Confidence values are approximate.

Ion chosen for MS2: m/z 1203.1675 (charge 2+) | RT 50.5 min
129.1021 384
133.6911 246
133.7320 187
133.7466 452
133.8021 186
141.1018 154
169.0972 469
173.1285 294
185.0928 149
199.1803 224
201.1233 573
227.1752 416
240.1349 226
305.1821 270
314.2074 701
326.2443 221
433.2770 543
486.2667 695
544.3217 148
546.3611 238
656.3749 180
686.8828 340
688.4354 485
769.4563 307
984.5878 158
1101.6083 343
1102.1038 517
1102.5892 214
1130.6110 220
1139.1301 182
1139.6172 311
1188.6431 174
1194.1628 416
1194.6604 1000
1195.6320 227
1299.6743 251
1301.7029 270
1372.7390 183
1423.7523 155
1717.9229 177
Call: RITDAVITNGFLAMVDAAIKTGK
How sure: near certain, 99%
PTMs: none; Elemental formula: C106H181N29O32S; Precursor error: +2.3 ppm; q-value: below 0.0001; From protein: Tetratricopeptide TPR_2 repeat protein (Amuc_0544, B2UP12); Protein positions: 194-216; Measured neutral mass: 2404.320 Da; Stretches of unproven order: R1-D4, A5-V6, T8-F11, L12-A13, M14-D16, G22-K23
Assigned peaks: 129.1021 y1-H2O | 305.1821 y3 | 314.2074 VIT internal | 433.2770 y4 | 486.2667 b4 | 546.3611 y5 | 656.3749 b6 | 686.8828 b13++ | 688.4354 y7 | 769.4563 b7 | 1101.6083 b21++ | 1102.1038 b21++ isotope | 1188.6431 b11 | 1194.1628 precursor-H2O++ | 1194.6604 precursor-NH3++

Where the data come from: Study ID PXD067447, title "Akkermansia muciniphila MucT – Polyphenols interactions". Sample species: Akkermansia muciniphila ATCC BAA-835. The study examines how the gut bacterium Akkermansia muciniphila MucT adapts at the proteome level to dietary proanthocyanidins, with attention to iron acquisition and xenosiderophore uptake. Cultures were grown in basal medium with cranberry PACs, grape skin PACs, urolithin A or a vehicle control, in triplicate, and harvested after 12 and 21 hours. Conditions of this sample: strain: MucT (ATCC BAA-835); material: cells; medium: basal medium; treatment: vehicle control; time: 21 h. The peptides result from digestion with trypsin. The instrument in this experiment was Orbitrap Exploris 480; ions were fragmented by HCD.